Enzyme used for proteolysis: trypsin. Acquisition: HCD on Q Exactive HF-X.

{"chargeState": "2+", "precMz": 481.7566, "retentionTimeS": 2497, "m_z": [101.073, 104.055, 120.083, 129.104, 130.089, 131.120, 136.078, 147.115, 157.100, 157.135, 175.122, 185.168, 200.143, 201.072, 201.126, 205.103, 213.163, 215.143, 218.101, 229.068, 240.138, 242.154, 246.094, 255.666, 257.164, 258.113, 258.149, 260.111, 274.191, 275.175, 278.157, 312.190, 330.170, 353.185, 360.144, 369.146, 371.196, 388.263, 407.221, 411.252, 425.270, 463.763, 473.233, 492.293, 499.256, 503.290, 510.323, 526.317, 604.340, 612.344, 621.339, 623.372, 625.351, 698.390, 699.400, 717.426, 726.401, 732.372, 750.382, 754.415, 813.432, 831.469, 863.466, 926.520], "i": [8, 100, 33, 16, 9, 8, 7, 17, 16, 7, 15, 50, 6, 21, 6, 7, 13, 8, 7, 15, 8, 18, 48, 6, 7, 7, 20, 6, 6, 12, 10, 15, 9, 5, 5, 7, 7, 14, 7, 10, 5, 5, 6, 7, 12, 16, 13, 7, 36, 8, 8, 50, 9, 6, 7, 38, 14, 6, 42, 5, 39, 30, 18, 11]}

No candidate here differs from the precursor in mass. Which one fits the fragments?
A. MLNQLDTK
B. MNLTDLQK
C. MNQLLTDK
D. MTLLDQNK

MNLTDLQK, labeled B.

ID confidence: fairly confident, 90%
Annotation: y1 = 147.115, y2 = 275.175, y3 = 388.263, y4 = 503.290, y5 = 604.340, y6 = 717.426, y7 = 831.469, b2 = 246.094, y1-H2O = 129.104, y1-NH3 = 130.089, y2-H2O = 257.164, y2-NH3 = 258.149, b2-NH3 = 229.068, a2 = 218.101, internal-LT = 215.143, internal-LQ = 242.154, internal-LTD = 330.170, Q immonium = 101.073, M immonium = 104.055
Apparently also in the isolation window: VGTMGALSTDVHVR (3+, m/z 481.59): b2 = 157.100, y1 = 175.122, y2 = 274.191, y3 = 411.252, y4 = 510.323, y5 = 625.351, y6 = 726.401, y7 = 813.432, y8 = 926.520